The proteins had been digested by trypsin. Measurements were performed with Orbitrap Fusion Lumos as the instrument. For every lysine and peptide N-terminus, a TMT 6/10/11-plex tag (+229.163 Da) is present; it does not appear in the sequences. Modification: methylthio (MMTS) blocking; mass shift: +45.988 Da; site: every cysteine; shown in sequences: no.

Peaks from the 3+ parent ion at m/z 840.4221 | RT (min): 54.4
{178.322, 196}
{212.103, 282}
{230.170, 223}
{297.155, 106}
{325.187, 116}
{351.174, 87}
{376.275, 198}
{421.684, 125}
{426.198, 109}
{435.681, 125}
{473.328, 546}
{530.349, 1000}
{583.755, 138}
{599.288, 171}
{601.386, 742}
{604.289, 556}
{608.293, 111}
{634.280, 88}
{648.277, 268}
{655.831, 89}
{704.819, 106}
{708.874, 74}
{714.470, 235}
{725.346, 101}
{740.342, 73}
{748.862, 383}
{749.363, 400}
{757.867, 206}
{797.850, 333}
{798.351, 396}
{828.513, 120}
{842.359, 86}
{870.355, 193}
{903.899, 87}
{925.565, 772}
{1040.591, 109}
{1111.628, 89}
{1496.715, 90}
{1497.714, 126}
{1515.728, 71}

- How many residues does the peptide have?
  It contains 19 residues.

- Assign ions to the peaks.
  int. PN at 212.103 | tag ion at 230.170 | int. PAQ at 297.155 | int. PNL at 325.187 | b_4-H3PO4++ at 351.174 | y_1 at 376.275 | int. PAQE at 426.198 | b_5++ at 435.681 | y_2 at 473.328 | y_3 at 530.349 | b_8++ at 583.755 | b_9-H3PO4++ at 599.288 | y_4 at 601.386 | b_3-H3PO4 at 604.289 | b_9++ at 648.277 | b_10-H3PO4++ at 655.831 | b_10++ at 704.819 | y_5 at 714.470 | b_11++ at 740.342 | b_12-H3PO4++ at 748.862 | b_12-H3PO4++ isotope at 749.363 | b_12++ at 797.850 | b_12++ isotope at 798.351 | y_6 at 828.513 | a_5 at 842.359 | b_5 at 870.355 | y_7 at 925.565 | y_8 at 1040.591 | y_9 at 1111.628 | b_12-H3PO4 at 1496.715 | b_12-H3PO4 isotope at 1497.714

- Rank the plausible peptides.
  1) RCS(+79.97)PAPAQELADPNLAGPK | 0.99

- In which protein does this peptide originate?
  Unconventional myosin-XVIIIa (Myo18a, A0A4Y5WWJ7), residues 233 to 251.

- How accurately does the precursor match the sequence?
  The calculated m/z is 840.4232, so the error is -1.4 ppm.